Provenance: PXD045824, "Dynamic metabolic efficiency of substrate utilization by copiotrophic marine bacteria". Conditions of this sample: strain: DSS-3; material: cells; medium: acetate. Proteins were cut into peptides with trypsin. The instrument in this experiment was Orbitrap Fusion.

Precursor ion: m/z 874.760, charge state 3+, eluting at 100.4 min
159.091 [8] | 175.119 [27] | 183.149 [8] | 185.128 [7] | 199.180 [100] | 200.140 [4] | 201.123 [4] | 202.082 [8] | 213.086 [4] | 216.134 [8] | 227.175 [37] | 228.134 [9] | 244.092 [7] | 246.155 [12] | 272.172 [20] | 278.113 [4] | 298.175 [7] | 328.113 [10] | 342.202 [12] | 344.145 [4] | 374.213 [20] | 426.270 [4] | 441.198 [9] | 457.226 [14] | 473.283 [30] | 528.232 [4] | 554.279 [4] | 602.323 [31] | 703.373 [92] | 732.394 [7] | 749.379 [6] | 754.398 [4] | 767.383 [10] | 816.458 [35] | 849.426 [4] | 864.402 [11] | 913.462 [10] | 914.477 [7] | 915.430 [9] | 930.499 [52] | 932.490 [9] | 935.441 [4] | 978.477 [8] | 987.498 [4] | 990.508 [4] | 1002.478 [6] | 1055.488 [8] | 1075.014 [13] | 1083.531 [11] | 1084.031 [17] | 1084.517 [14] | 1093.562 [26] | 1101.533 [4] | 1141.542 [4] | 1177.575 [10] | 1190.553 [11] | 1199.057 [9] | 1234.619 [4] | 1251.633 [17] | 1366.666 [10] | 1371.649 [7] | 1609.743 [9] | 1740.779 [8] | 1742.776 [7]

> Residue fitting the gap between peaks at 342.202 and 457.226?
That is a gap of 115.024, so it matches aspartate (D) (residue mass 115.027).

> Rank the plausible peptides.
LIDDPLSKMNEDGTYNLTEVQAR
Assignment confidence: near certain

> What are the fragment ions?
175.12 = y1, 199.18 = a2, 200.14 = internal NL-CO, 201.12 = internal LS, 213.09 = internal DP, 216.13 = internal SK, 227.18 = b2, 228.13 = internal NL, 244.09 = internal NE, 246.16 = y2, 278.11 = internal YN, 298.18 = internal PLS, 328.11 = internal DDP, 342.20 = b3, 344.15 = internal IDD, 374.21 = y3, 426.27 = internal PLSK, 441.20 = internal IDDP, 457.23 = b4, 473.28 = y4, 554.28 = b5, 602.32 = y5, 703.37 = y6, 754.40 = b7, 816.46 = y7, 913.46 = y8-NH3, 930.50 = y8, 1075.01 = y19-NH3²⁺, 1083.53 = y19²⁺, 1084.03 = y19²⁺+i, 1093.56 = y9, 1177.58 = y10-NH3, 1251.63 = y11, 1366.67 = y12, 1371.65 = b12, 1609.74 = y14, 1740.78 = y15

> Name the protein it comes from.
DNA gyrase subunit A (gyrA, Q5LRS4, Ruegeria pomeroyi), residues 440 to 462.

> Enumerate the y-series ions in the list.
y1, y2, y3, y4, y5, y6, y7, y8, y9, y11, y12, y14, y15 and y19.

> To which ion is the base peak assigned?
The ion a2 gives the peak at m/z 199.180; it corresponds to the first 2 residues (LI), charge 1+, minus CO.